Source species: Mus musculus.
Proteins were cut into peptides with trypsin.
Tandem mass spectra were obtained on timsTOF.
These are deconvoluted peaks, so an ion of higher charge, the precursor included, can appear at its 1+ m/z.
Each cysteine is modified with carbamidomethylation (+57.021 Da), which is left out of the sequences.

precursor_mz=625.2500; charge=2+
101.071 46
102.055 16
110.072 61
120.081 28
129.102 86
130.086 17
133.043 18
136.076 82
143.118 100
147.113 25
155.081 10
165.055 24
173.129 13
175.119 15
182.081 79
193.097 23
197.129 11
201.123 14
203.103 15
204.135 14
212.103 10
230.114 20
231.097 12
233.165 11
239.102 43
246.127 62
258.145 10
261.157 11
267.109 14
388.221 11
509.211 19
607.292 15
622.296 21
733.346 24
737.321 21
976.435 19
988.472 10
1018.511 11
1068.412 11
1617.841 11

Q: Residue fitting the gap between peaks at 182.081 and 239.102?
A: The difference is 57.021, which corresponds to glycine (G), residue mass 57.021.

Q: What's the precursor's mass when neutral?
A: First m/z − 1.00728, then × 2: 1248.485 Da.

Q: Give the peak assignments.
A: imm. Y (136.076), y1 (182.081), imm. H (110.072), imm. Q (101.071), y2 (239.102), b5 (622.296), b6 (737.321), b4 (509.211), imm. C(cam) (133.043), imm. E (102.055), b2 (267.109), b10 (1068.412)

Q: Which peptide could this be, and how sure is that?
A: {"HEQNIDCGGGY": "99%"}

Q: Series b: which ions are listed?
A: b2, b4, b5, b6 and b10.